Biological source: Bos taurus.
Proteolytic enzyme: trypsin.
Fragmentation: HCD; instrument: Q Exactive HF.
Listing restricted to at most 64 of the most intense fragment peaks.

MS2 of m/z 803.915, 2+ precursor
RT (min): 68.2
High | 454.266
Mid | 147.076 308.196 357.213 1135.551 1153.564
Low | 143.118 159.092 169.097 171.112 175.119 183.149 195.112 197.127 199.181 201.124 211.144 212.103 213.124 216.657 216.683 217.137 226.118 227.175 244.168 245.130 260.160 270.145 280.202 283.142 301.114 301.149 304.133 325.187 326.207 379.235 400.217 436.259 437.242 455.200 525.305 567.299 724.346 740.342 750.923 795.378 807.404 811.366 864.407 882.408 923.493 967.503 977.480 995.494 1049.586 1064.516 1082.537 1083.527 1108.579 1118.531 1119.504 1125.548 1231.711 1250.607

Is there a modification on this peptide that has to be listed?
None to report.

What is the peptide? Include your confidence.
NPLFDHASLSAPPLQ (confidence 99%)

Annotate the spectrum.
y4	454.27
b11-H2O	1135.55
b11	1153.56
y1	147.08
y3	357.21
PPL internal	308.20
b10-H2O	1064.52
b9	995.49
b9-H2O	977.48
PL-CO internal	183.15
b7	795.38
b8	882.41
y4-NH3	437.24
PL internal	211.14
y5	525.31
b2	212.10
b6	724.35
AP internal	169.10
PP internal	195.11
SL internal	201.12
a9	967.50
y2	260.16
y4-H2O	436.26
b12	1250.61
b8-H2O	864.41
b3	325.19
APPL internal	379.24

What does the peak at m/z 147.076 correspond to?
The peak at m/z 147.076 is assigned to y1, which represents the last residue (Q), charge 1+.

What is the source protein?
Neural proliferation, differentiation and control 1 (NPDC1, A0AAA9TY96), residues 310 to 324.

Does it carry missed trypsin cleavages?
Count: 0.

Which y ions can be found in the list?
y1, y2, y3, y4 and y5.